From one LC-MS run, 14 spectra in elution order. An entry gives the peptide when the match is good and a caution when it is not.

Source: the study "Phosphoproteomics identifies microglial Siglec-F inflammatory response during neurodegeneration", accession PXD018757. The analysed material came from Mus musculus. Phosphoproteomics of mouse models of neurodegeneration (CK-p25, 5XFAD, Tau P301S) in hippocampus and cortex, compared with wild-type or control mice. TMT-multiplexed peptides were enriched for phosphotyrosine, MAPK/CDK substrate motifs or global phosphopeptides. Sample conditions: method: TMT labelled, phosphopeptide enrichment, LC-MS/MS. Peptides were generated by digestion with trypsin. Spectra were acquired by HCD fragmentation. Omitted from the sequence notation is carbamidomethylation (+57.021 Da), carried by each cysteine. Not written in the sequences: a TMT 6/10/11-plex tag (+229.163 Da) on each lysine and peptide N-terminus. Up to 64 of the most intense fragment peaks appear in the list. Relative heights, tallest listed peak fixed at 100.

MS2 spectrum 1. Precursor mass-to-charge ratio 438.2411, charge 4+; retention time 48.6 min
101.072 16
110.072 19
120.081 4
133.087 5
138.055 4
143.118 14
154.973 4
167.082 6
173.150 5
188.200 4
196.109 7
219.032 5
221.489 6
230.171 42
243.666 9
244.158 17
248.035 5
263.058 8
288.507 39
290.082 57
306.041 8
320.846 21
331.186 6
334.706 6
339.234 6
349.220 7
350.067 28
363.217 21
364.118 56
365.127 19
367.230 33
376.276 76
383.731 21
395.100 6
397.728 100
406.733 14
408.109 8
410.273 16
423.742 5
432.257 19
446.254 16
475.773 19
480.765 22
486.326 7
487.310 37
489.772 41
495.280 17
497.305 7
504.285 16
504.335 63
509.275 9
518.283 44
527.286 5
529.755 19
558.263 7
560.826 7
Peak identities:
397.728  b(7)-H3PO4++
376.276  y(1)
504.335  y(2)
518.283  b(10)-H3PO4++
230.171  cleaved tag
489.772  b(9)-H3PO4++
487.310  y(2)-NH3
363.217  b(6)++
529.755  b(9)-H2O++
244.158  y(2)-NH3++
446.254  b(8)-H3PO4++
101.072  Imm-Q
558.263  b(10)-H2O++
497.305  b(3)-NH3
486.326  a(3)
334.706  b(5)++
Interpretation: ARGPGGS[+79.9663]PSGLQK, probability 0.95
Error: +0.7 ppm
Explained intensity: 48%
Cleavages seen: 4 of 12
Order not fixed by the main ion series: A1-G5, S7-L11

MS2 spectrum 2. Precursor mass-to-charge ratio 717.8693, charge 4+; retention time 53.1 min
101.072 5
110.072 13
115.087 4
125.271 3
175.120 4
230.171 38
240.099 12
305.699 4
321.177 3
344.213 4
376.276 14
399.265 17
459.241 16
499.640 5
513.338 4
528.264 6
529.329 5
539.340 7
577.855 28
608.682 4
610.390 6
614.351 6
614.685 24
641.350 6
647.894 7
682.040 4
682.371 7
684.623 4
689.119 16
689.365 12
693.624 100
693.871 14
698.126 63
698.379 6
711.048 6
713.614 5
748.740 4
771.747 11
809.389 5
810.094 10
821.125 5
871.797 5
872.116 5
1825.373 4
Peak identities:
230.171  cleaved tag
577.855  y(8)++
459.241  b(2)
376.276  y(1)
110.072  Imm-H
610.390  y(3)
641.350  b(4)-H3PO4
614.351  y(14)+++
528.264  b(3)-H3PO4
499.640  y(11)+++
101.072  Imm-Q
713.614  prec-NH3++++
529.329  y(7)++
513.338  y(2)
344.213  b(1)
305.699  y(3)++
Interpretation: NDS[+79.9663]LSSDQSESVRPPPPRPHK, probability 0.90
Error: +5.2 ppm
Explained intensity: 31%
Cleavages seen: 9 of 20
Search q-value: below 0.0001
Order not fixed by the main ion series: S3-D7, Q8-E10, S11-R13, P15-R18

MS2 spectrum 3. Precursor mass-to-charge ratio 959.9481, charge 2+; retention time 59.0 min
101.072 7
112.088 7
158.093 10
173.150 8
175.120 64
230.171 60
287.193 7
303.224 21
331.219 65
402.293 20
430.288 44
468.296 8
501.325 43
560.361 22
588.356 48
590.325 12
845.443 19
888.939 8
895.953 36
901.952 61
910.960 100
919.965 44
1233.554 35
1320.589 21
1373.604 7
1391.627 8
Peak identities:
910.960  prec-H3PO4++
331.219  b(1)
175.120  y(1)
230.171  cleaved tag
588.356  b(4)
430.288  b(2)
501.325  b(3)
1233.554  y(11)-H3PO4
560.361  a(4)
303.224  a(1)
1320.589  y(12)-H3PO4
402.293  a(2)
845.443  b(6)
590.325  y(5)
158.093  y(1)-NH3
1391.627  y(13)-H3PO4
112.088  Imm-R-NH3
101.072  Imm-Q
Interpretation: TVASPCSS[+79.9663]TESLSQR, probability 0.50; alternatively TVASPCS[+79.9663]STESLSQR, probability 0.25; alternatively TVASPCSST[+79.9663]ESLSQR, probability 0.15; alternatively TVASPCSSTES[+79.9663]LSQR, probability 0.05

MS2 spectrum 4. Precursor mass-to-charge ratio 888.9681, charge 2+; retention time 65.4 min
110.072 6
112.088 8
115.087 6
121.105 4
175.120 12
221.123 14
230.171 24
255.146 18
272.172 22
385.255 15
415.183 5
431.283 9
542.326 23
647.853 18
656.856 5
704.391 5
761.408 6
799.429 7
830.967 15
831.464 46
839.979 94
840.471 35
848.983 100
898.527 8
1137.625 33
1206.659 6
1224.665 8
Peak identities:
839.979  prec-H3PO4++
1137.625  y(10)
230.171  cleaved tag
542.326  b(3)-H3PO4
272.172  y(2)
647.853  b(10)-H3PO4++
255.146  y(2)-NH3
385.255  y(3)
175.120  y(1)
112.088  Imm-R-NH3
799.429  y(7)
415.183  int(PTSE)
704.391  b(11)-H3PO4++
Interpretation: SRS[+79.9663]PLQPTSEIPR, probability 0.70; alternatively S[+79.9663]RSPLQPTSEIPR, probability 0.25

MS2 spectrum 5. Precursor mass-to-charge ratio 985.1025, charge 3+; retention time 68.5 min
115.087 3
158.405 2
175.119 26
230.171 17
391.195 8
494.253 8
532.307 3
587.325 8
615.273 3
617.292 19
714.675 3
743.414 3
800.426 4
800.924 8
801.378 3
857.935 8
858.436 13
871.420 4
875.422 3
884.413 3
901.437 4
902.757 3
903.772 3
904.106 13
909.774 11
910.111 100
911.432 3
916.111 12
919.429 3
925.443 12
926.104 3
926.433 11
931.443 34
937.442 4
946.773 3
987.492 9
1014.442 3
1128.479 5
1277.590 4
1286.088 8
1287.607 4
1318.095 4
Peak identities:
175.119  y(1)
617.292  y(5)
230.171  cleaved tag
858.436  b(11)-H3PO4++ 13C
987.492  b(6)
494.253  b(6)++
391.195  y(3)
587.325  b(3)
857.935  b(11)-H3PO4++
800.426  b(10)-H3PO4++
801.378  y(7)-CH4SO
Interpretation: ELDREDKAS[+79.9663]DDEM[+15.9949]M[+15.9949]TPESER, probability 0.85
Error: +2.9 ppm
Explained intensity: 31%
Cleavages seen: 5 of 19
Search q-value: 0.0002
Order not fixed by the main ion series: E1-D3, R4-D6, K7-T15, P16-E17, S18-E19

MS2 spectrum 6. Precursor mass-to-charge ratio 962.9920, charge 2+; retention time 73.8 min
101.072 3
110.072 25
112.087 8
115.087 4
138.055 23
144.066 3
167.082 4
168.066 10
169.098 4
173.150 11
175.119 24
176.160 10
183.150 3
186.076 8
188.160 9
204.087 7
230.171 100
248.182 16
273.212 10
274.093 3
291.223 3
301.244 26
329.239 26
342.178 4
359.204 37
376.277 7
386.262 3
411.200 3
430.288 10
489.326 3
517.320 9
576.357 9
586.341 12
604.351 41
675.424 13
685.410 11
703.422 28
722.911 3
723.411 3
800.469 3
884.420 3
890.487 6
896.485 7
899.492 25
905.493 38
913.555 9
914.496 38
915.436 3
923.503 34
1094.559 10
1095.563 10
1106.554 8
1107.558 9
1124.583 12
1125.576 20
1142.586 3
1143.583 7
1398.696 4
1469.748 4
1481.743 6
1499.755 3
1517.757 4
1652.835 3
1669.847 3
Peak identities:
230.171  cleaved tag
604.351  b(4)
359.204  y(3)
703.422  b(5)
301.244  a(1)
329.239  b(1)
175.119  y(1)
675.424  a(5)
586.341  b(4)-H2O
685.410  b(5)-H2O
430.288  b(2)
913.555  b(7)
576.357  a(4)
517.320  b(3)
112.087  Imm-R-NH3
342.178  y(3)-NH3
800.469  b(6)
489.326  a(3)
Interpretation: VTSSVPLPSGGTSS[+79.9663]PSR, probability 0.65; alternatively VTSSVPLPS[+79.9663]GGTSSPSR, probability 0.20; alternatively VTSSVPLPSGGT[+79.9663]SSPSR, probability 0.05; alternatively VTSSVPLPSGGTS[+79.9663]SPSR, probability 0.05

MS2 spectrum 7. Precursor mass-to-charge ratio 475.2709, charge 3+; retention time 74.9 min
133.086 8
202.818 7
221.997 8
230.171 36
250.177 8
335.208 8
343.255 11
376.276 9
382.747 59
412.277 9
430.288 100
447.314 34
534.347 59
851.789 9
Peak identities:
430.288  b(2)
534.347  y(3)
230.171  cleaved tag
447.314  y(2)
343.255  b(1)
376.276  y(1)
412.277  b(2)-H2O
Interpretation: LSPVS[+79.9663]PSAK, probability 0.95
Error: +1.4 ppm
Explained intensity: 71%
Cleavages seen: 5 of 8
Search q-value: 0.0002
Order not fixed by the main ion series: P3-P6

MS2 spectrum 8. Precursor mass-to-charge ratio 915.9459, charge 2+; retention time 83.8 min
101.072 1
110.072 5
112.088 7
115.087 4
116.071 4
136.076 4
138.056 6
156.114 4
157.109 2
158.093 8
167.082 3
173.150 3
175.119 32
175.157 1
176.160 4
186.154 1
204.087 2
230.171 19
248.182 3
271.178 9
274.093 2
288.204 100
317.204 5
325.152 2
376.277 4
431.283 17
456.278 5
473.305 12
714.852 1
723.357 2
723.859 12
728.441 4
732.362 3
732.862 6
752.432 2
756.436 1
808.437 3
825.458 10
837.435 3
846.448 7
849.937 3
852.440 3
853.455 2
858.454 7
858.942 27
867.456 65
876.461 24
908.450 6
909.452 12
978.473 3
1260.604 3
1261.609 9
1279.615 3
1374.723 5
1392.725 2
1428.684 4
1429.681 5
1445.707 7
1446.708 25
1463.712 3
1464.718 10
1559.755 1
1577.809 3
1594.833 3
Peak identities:
288.204  y(2)
175.119  y(1)
230.171  cleaved tag
473.305  b(2)
825.458  b(5)-H3PO4
271.178  y(2)-NH3
158.093  y(1)-NH3
112.088  Imm-R-NH3
1445.707  b(11)-H3PO4
908.450  y(8)
317.204  b(1)
456.278  b(2)-NH3
728.441  a(4)
136.076  Imm-Y
1260.604  y(11)-H3PO4
157.109  y(1)-H2O
723.357  b(11)-H3PO4++
756.436  b(4)
Interpretation: SRPWS[+79.9663]PSASYDLR, probability 0.98
Error: +5.9 ppm
Explained intensity: 43%
Cleavages seen: 6 of 12
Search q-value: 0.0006
Order not fixed by the main ion series: P3-W4, P6-D11

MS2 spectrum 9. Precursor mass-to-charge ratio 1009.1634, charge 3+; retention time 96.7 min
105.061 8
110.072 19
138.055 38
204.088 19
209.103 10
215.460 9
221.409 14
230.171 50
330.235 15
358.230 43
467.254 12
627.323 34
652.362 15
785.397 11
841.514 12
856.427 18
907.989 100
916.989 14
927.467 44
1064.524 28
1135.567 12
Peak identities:
230.171  cleaved tag
927.467  y(10)
358.230  b(1)
627.323  y(6)
1064.524  y(11)
110.072  Imm-H
856.427  y(9)
330.235  a(1)
652.362  b(4)-H3PO4
1135.567  y(12)
785.397  y(8)
209.103  int(AH)
Interpretation: QPS[+79.9663]QPTTSQSLGQLQAHAASAPGSNPR, probability 0.35; alternatively QPSQPTTS[+79.9663]QSLGQLQAHAASAPGSNPR, probability 0.15; alternatively QPSQPTTSQS[+79.9663]LGQLQAHAASAPGSNPR, probability 0.15; alternatively QPSQPTT[+79.9663]SQSLGQLQAHAASAPGSNPR, probability 0.10

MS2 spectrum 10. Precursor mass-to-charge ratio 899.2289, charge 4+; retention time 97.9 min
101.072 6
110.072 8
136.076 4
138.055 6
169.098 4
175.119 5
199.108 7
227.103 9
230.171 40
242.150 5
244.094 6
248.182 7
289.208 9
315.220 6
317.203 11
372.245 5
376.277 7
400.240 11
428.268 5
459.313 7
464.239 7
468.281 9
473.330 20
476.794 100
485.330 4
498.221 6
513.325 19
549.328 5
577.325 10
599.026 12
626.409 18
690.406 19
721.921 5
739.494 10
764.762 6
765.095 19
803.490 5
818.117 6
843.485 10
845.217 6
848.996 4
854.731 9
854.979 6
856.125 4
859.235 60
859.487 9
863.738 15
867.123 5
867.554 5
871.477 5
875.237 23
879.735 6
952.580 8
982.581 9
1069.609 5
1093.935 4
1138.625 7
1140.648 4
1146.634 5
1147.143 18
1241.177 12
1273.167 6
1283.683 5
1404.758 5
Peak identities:
476.794  y(6)++
230.171  cleaved tag
473.330  y(2)
690.406  b(4)
513.325  b(3)-CH4SO
626.409  b(4)-CH4SO
317.203  b(1)
400.240  b(2)-CH4SO
577.325  b(3)
739.494  b(5)-CH4SO
289.208  a(1)
468.281  y(6)-NH3++
982.581  b(7)-CH4SO
952.580  y(6)
376.277  y(1)
464.239  b(2)
315.220  y(3)++
101.072  Imm-Q
498.221  int(PEVGD)
428.268  y(5)++
1069.609  b(8)-CH4SO
803.490  b(5)
721.921  y(12)-H3PO4++
1146.634  y(20)-H3PO4++
1283.683  b(10)-H2O
867.554  b(6)-CH4SO
549.328  a(3)
1140.648  b(9)-CH4SO
Interpretation: SM[+15.9949]IILQDSAPEVGDVPRPAPAAT[+79.9663]PPERPK, probability 0.85
Error: +3.7 ppm
Explained intensity: 52%
Cleavages seen: 10 of 28
Order not fixed by the main ion series: Q6-T23, P25-E26

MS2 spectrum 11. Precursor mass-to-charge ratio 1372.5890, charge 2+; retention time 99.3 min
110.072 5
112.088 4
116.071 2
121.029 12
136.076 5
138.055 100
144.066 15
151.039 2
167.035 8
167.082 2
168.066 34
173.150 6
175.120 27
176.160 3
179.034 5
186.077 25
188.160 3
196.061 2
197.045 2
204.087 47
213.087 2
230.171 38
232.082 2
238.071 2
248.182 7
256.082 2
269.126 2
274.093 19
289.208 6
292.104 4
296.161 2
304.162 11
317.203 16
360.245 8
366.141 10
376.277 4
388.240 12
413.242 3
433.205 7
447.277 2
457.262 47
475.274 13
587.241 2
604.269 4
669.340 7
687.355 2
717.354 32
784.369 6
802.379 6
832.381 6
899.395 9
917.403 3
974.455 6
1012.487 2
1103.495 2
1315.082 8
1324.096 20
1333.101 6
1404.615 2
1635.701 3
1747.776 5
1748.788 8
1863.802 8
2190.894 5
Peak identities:
457.262  b(3)-H2O
230.171  cleaved tag
717.354  y(6)
175.120  y(1)
317.203  b(1)
475.274  b(3)
388.240  b(2)
304.162  y(2)
899.395  b(7)-H2O
360.245  a(2)
433.205  y(3)
669.340  b(5)-H2O
784.369  b(6)-H2O
289.208  a(1)
832.381  y(7)
974.455  y(9)
802.379  b(6)
604.269  y(5)
112.088  Imm-R-NH3
917.403  b(7)
1012.487  b(8)-H2O
687.355  b(5)
587.241  y(5)-NH3
447.277  a(3)
1103.495  y(10)
Interpretation: SASPDDDLGS[+79.9663]SNWEAADLGNEER, probability 0.50; alternatively SASPDDDLGSS[+79.9663]NWEAADLGNEER, probability 0.40; alternatively SAS[+79.9663]PDDDLGSSNWEAADLGNEER, probability 0.05

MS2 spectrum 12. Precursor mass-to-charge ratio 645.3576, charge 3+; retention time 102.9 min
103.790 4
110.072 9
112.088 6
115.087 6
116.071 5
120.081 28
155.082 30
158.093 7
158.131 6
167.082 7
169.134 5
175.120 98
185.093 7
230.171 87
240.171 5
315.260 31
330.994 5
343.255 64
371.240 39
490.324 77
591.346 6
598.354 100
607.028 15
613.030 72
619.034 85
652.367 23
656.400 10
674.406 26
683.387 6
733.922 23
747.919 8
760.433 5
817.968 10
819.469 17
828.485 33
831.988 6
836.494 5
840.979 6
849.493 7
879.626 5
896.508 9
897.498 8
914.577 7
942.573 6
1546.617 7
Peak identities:
175.120  y(1)
230.171  cleaved tag
490.324  b(2)
343.255  b(1)
371.240  y(3)
828.485  b(6)
315.260  a(1)
155.082  int(PG)
120.081  Imm-F
674.406  b(4)
656.400  b(4)-H2O
158.093  y(1)-NH3
185.093  int(PS)
167.082  int(PS-H2O)
112.088  Imm-R-NH3
Interpretation: LFPSPGLPTRTS[+79.9663]PVR, probability 0.75; alternatively LFPSPGLPTRT[+79.9663]SPVR, probability 0.05; alternatively LFPSPGLPT[+79.9663]RTSPVR, probability 0.05

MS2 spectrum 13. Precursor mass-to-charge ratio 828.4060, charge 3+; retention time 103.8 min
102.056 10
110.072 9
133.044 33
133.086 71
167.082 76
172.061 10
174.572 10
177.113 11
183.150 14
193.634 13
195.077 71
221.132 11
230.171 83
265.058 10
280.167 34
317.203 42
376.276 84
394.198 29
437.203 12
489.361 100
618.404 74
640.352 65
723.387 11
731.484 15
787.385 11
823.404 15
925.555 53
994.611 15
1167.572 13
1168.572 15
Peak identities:
489.361  y(2)
376.276  y(1)
230.171  cleaved tag
618.404  y(3)
640.352  b(4)
317.203  b(1)
133.044  Imm-C(cam)
1168.572  b(9)-CH4SO 13C
994.611  y(7)-H3PO4
731.484  y(4)
1167.572  b(9)-CH4SO
723.387  b(5)-CH4SO
787.385  b(5)
102.056  Imm-E
Interpretation: SPPEM[+15.9949]LESDCPS[+79.9663]PLELK, probability 0.85; alternatively SPPEM[+15.9949]LES[+79.9663]DCPSPLELK, probability 0.10
Error: +7.4 ppm
Explained intensity: 56%
Cleavages seen: 7 of 16
Order not fixed by the main ion series: P2-E4, L6-P13

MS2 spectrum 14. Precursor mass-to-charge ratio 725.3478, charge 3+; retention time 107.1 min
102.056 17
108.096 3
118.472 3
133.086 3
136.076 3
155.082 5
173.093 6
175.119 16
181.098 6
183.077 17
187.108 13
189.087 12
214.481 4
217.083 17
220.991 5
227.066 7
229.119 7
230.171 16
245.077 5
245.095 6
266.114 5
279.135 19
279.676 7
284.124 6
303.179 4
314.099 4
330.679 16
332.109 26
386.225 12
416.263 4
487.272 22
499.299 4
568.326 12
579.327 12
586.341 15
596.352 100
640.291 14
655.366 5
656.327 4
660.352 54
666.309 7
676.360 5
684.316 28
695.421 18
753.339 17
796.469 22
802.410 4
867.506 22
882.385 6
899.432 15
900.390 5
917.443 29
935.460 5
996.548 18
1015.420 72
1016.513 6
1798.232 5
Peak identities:
596.352  y(5)-CH4SO
1015.420  b(7)
660.352  y(5)
917.443  b(7)-H3PO4
684.316  b(4)
332.109  int(SED)
867.506  y(8)-CH4SO
487.272  b(3)-H3PO4
796.469  y(7)-CH4SO
695.421  y(6)-CH4SO
996.548  y(9)-CH4SO
753.339  b(5)-H2O
102.056  Imm-E
175.119  y(1)
230.171  cleaved tag
330.679  y(5)++
586.341  b(4)-H3PO4
386.225  b(2)-H3PO4
666.309  b(4)-H2O
882.385  b(6)-H2O
1016.513  b(8)-H3PO4
900.390  b(6)
802.410  b(6)-H3PO4
416.263  y(3)
656.327  a(4)
499.299  y(4)-CH4SO
314.099  int(SED-H2O)
303.179  y(2)
Interpretation: SS[+79.9663]TVSEDVEATVPM[+15.9949]LQR, probability 0.75; alternatively S[+79.9663]STVSEDVEATVPM[+15.9949]LQR, probability 0.20